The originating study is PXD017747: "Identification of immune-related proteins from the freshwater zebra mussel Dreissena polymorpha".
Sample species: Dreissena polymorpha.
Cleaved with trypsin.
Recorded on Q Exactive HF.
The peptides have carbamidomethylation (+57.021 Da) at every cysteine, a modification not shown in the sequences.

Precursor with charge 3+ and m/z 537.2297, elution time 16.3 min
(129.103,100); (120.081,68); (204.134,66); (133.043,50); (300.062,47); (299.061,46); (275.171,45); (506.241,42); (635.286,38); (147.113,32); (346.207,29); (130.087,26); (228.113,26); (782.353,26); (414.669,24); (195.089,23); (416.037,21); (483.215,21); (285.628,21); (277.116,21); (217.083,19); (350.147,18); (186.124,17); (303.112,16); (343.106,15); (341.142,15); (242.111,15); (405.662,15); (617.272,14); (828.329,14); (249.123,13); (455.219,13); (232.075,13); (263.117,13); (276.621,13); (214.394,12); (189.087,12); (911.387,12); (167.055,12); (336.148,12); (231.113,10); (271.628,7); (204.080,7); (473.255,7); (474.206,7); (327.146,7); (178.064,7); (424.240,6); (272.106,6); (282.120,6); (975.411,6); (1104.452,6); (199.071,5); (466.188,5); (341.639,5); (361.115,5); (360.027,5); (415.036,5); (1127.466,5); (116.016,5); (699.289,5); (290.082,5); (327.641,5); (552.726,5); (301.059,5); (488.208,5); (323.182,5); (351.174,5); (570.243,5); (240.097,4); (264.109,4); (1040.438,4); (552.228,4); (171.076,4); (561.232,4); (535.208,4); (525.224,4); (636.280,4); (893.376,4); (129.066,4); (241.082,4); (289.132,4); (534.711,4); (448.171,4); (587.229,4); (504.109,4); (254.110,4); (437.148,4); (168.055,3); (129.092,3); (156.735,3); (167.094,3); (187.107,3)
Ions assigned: 147.113 is y1 | 204.134 is y2 | 275.171 is y3 | 346.207 is y4 | 506.241 is y5 | 635.286 is y6 | 782.353 is y7 | 911.387 is y8 | 1040.438 is y9 | 1127.466 is y10 | 289.132 is b2 | 483.215 is b4 | 242.111 is b4++ | 570.243 is b5 | 285.628 is b5++ | 699.289 is b6 | 350.147 is b6++ | 828.329 is b7 | 414.669 is b7++ | 975.411 is b8 | 488.208 is b8++ | 1104.452 is b9 | 552.726 is b9++ | 129.103 is y1-H2O | 130.087 is y1-NH3 | 186.124 is y2-H2O | 187.107 is y2-NH3 | 617.272 is y6-H2O | 893.376 is y8-H2O | 272.106 is b2-NH3 | 466.188 is b4-NH3 | 552.228 is b5-H2O | 276.621 is b5-H2O++ | 277.116 is b5-NH3++ | 341.142 is b6-H2O++ | 341.639 is b6-NH3++ | 405.662 is b7-H2O++ | 133.043 is a1 | 455.219 is a4 | 129.066 is int(AG) | 167.094 is int(GH-CO) | 189.087 is int(SE-CO) | 195.089 is int(GH) | 199.071 is int(SE-H2O) | 204.080 is int(CA-CO) | 217.083 is int(SE) | 232.075 is int(CA) | 264.109 is int(GHS-H2O) | 282.120 is int(GHS) | 290.082 is int(EC) | 303.112 is int(CAA) | 323.182 is int(KGH) | 343.106 is int(ECA-H2O) | 361.115 is int(ECA) | 437.148 is int(FEC) | 535.208 is int(EEFE) | 120.081 is imm(F)
Possible identities:
1. CKGHSEEFECAAGK | 0.99
PTMs: only the fixed ones
Chemical formula: C65H100N20O24S2
Monoisotopic mass: 1608.6661 Da
Intensity explained: 74%
From protein: Uncharacterized protein (DPMN_031324, A0A9D4RH80)